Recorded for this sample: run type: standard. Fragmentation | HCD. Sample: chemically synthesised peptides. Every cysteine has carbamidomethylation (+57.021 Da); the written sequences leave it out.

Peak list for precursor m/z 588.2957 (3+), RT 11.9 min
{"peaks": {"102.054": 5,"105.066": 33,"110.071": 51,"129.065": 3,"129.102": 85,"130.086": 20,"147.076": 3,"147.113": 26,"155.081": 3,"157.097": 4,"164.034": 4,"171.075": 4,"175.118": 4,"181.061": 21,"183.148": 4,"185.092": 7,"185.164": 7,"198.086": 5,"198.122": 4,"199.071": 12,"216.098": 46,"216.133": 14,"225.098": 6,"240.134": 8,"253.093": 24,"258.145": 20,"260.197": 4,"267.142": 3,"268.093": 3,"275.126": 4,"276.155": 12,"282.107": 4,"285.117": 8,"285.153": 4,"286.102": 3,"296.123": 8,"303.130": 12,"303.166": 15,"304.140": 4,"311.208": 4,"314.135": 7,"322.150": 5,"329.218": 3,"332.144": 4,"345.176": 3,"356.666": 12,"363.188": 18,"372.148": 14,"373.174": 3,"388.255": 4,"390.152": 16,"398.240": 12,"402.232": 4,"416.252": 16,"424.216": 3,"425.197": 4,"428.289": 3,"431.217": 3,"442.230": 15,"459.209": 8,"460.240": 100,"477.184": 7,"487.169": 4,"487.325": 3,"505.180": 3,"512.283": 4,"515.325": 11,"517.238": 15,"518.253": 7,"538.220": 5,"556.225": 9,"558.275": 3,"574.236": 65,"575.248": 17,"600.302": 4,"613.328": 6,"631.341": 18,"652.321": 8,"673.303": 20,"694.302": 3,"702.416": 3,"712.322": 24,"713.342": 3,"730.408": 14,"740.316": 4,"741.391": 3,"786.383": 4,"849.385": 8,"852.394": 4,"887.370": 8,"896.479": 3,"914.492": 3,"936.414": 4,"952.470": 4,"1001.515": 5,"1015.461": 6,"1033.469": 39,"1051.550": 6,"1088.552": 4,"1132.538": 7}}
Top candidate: SQSSKIVPSHHDPSEK - 99%
PTMs: none
Theoretical neutral mass: 1761.8646 Da
Observed mass: 1761.865 Da
Residues the ladder does not order: S1-Q2, S4-K5, H11-D12
Explained peaks:
460.24: y4
129.10: y1-H2O
574.24: int(PSHHD)
110.07: H immonium
216.10: b2
1033.47: y9
147.11: y1
712.32: y6
253.09: int(HD)
258.15: y2-H2O
130.09: y1-NH3
631.34: b6
363.19: y3
416.25: int(SSKI)
390.15: int(HHD)
517.24: y9^2
442.23: y4-H2O
303.17: int(SSK)
216.13: int(SK)
730.41: b7
372.15: b4-H2O
276.16: y2
199.07: b2-NH3
356.67: y6^2
303.13: b3
652.32: b12^2
459.21: int(PSHH)
849.39: y7
285.12: b3-H2O
296.12: int(PSE-H2O)
1132.54: y10
314.14: int(PSE)
518.25: b5
185.09: int(PS)
477.18: int(SHHD)
1051.55: b10
225.10: int(SH)
613.33: b6-H2O
1015.46: y9-H2O
322.15: int(PSH)
198.09: b2-H2O
102.05: E immonium
425.20: y7^2
304.14: int(PSH-H2O)
198.12: int(SK-H2O)
311.21: int(SKI-H2O)
157.10: int(PS-CO)
285.15: int(SSK-H2O)
275.13: int(HH)
936.41: y8
428.29: int(SKIV)
345.18: y3-H2O
329.22: int(SKI)
896.48: b9-H2O
286.10: b3-NH3
914.49: b9
702.42: a7